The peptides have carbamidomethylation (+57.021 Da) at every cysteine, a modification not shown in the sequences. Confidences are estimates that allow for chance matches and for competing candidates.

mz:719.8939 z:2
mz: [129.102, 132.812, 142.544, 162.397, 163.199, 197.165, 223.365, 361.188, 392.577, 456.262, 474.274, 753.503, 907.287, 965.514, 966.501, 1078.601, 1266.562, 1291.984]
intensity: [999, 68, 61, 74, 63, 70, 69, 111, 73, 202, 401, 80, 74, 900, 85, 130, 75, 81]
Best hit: MTKLPMFDKVTK
ID confidence: 60%
Competing matches: none
Measured neutral mass: 1437.773 Da
Fragment annotation: y1-H2O 129.102 | b3 361.188 | b4-H2O 456.262 | b4 474.274 | y8 965.514 | y9 1078.601

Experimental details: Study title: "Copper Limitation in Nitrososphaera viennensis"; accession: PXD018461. Sample: Nitrososphaera viennensis EN76. Conditions of this sample: strain: EN76; material: cells; treatment: copper limitation (TETA chelator); time: 13 days; extract: TRIzol protein extract. Proteins were cut into peptides with trypsin. MS/MS acquired on Q Exactive Plus. Charge deconvolution was applied to those fragments whose charge was readable.